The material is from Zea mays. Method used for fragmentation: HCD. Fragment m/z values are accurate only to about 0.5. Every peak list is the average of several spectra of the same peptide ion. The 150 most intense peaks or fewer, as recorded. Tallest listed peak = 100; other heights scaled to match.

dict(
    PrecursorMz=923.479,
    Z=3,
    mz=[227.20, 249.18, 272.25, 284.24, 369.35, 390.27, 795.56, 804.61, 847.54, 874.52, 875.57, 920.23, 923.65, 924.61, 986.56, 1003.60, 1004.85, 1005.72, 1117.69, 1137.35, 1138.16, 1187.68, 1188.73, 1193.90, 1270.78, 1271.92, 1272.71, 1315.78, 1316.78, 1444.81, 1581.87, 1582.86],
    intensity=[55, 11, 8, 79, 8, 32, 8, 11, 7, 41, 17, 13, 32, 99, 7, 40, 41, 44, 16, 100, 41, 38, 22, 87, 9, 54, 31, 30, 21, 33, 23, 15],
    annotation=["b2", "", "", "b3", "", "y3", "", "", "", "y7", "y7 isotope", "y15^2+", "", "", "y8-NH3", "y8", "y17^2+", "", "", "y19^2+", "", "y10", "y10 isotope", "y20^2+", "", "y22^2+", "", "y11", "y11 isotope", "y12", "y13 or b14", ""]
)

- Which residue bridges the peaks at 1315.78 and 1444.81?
  Here the gap is 129.03, a match for glutamate (E) with its residue mass of 129.04.

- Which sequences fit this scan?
  LLGVIYTGLEQHEQALEQNEISQR (confidence 99%)

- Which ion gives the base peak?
  m/z 1137.35 is labelled y19^2+, which refers to the last 19 residues (YTGLEQHEQALEQNEISQR), charge 2+.

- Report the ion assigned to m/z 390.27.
  The signal at m/z 390.27 is annotated y3: the last 3 residues (SQR), charge 1+.